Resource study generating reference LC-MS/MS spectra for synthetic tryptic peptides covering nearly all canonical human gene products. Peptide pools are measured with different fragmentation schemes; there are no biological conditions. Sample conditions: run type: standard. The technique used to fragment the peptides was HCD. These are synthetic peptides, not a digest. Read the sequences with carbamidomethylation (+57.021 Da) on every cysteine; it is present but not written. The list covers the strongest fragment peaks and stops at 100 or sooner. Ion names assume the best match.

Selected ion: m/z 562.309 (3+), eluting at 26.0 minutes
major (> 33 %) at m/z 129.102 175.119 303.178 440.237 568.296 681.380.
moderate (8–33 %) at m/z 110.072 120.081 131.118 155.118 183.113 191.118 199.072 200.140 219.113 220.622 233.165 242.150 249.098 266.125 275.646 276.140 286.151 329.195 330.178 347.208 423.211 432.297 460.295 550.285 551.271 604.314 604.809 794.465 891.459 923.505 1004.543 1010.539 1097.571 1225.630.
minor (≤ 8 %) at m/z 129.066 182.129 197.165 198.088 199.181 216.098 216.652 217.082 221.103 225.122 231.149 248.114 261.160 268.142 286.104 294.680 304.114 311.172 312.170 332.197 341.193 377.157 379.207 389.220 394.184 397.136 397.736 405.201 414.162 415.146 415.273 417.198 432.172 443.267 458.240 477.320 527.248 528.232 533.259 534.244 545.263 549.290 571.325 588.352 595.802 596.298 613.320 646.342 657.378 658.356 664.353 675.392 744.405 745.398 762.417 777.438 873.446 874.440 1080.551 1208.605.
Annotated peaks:
175.119 → y1
303.178 → y2
440.237 → y3
220.622 → y3^2
568.296 → y4
681.380 → y5
341.193 → y5^2
794.465 → y6
397.736 → y6^2
923.505 → y7
1010.539 → y8
1097.571 → y9
549.290 → y9^2
1225.630 → y10
613.320 → y10^2
200.140 → b2
347.208 → b3
460.295 → b4
588.352 → b5
294.680 → b5^2
762.417 → b7
891.459 → b8
1004.543 → b9
286.151 → y2-17
423.211 → y3-17
550.285 → y4-18
551.271 → y4-17
276.140 → y4-17^2
664.353 → y5-17
777.438 → y6-17
389.220 → y6-17^2
1080.551 → y9-17
1208.605 → y10-17
604.314 → y10-18^2
604.809 → y10-17^2
182.129 → b2-18
183.113 → b2-17
329.195 → b3-18
330.178 → b3-17
443.267 → b4-17
571.325 → b5-17
657.378 → b6-18
658.356 → b6-17
744.405 → b7-18
873.446 → b8-18
874.440 → b8-17
432.297 → a4
191.118 → int. AF-28
198.088 → int. QS-18
199.072 → int. SE-18
216.098 → int. QS
217.082 → int. SE
219.113 → int. AF
233.165 → int. FI-28
242.150 → int. IQ
261.160 → int. FI
266.125 → int. QH
286.104 → int. SSE-18
304.114 → int. SSE
332.197 → int. AFI
379.207 → int. IQH
394.184 → int. QHQ
417.198 → int. SSEL
432.172 → int. QSSE
110.072 → immonium H
120.081 → immonium F
Call: KAFIQSSELIQHQR
Estimated confidence: 99%
Next best: none
Molecular formula: C74H121N23O22
Intensity explained: 78%
Bond coverage: 12 of 13
Observed mass: 1683.905 Da
Residues whose order the peaks leave open: K1-A2